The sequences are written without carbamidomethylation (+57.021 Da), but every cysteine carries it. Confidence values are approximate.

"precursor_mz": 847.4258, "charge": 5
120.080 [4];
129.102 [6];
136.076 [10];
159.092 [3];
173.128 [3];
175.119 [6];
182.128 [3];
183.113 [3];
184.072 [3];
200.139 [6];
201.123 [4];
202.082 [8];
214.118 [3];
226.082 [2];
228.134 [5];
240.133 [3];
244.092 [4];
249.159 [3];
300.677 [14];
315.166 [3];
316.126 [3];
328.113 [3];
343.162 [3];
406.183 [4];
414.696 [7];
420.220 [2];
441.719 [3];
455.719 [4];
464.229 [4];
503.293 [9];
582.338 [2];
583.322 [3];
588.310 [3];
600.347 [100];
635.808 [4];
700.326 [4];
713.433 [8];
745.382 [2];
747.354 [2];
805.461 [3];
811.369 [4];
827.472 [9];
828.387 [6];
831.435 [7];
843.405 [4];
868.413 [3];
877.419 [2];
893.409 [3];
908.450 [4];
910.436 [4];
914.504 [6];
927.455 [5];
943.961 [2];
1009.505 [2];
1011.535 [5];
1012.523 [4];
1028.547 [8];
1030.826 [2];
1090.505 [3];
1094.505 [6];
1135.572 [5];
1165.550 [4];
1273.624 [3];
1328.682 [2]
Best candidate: QVKDNENVVNEYSSELEKHQLYIDETVNSNIPTNLR with an M+1 precursor
Chance of being right: 0.85
Other possibilities: other (confidence 0.15)
Chemical formula: C181H287N51O66 | Share of listed intensity explained: 71% | Bonds covered: 10 of 35 | Source protein: Fibrinogen beta chain (FGB, P02675) | Residues: 161-196 | Protein's organism: Homo sapiens | Residues the ladder does not order: Q1-V2, K3-N7, V9-V27, T33-L35
Fragment matches: 600.347 y5, 300.677 y5 2+, 136.076 immonium Y, 827.472 y7, 503.293 y4, 713.433 y6, 1028.547 y9, 202.082 int. NS, 414.696 b7 2+, 200.139 a2, 828.387 b7, 175.119 y1, 914.504 y8, 927.455 b8, 1135.572 y29 3+, 228.134 b2, 455.719 b8-NH3 2+, 464.229 b8 2+, 406.183 b7-NH3 2+, 244.092 int. NE, 201.123 int. TV, 214.118 int. NV, 316.126 int. NSN, 173.128 int. TV-CO, 184.072 int. NS-H2O, 343.162 int. ENV, 315.166 int. TVN, 583.322 y5-NH3, 183.113 int. TV-H2O, 582.338 y5-H2O, 226.082 int. NE-H2O, 1009.505 b9-NH3

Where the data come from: Sample source (organism): Homo sapiens. The sample: clinical group: histologically normal; time: fetal; material: liver; extract: basic reversed-phase peptide fractionation; method: basic reversed-phase fractionation, LTQ Orbitrap Elite; fraction: 08. Proteolysis: trypsin. Fragmentation method: HCD.